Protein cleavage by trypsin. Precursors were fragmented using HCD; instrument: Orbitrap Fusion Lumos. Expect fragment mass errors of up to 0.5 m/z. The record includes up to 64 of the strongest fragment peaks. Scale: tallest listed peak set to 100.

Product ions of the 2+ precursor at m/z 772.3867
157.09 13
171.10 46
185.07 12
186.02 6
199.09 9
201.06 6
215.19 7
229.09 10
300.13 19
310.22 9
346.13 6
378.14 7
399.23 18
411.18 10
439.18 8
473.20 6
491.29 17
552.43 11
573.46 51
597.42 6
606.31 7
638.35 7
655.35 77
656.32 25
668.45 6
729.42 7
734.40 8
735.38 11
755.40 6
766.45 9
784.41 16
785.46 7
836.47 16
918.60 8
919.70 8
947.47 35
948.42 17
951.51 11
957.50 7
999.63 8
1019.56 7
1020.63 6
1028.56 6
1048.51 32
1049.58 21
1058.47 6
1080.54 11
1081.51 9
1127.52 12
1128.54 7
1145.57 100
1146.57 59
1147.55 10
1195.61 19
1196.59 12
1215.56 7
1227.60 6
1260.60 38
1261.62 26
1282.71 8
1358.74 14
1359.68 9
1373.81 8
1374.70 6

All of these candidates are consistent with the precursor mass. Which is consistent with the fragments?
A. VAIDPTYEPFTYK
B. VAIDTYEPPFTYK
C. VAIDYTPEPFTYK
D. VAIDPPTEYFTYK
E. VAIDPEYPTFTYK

Pick A, VAIDPTYEPFTYK. Matches among the b and y ions: 13 for A, 9 for B, 11 for C, 10 for D and 10 for E.

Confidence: high, 99%
Interpreted peaks: 310.22 [y2], 411.18 [y3], 655.35 [y5], 784.41 [y6], 947.47 [y7], 1048.51 [y8], 1145.57 [y9], 573.46 [y9(2+)], 1260.60 [y10], 1373.81 [y11], 171.10 [b2], 399.23 [b4], 597.42 [b6], 638.35 [y5-NH3], 766.45 [y6-H2O], 1127.52 [y9-H2O], 656.32 [y5+i], 785.46 [y6+i], 948.42 [y7+i], 1049.58 [y8+i], 1146.57 [y9+i], 1261.62 [y10+i], 1374.70 [y11+i]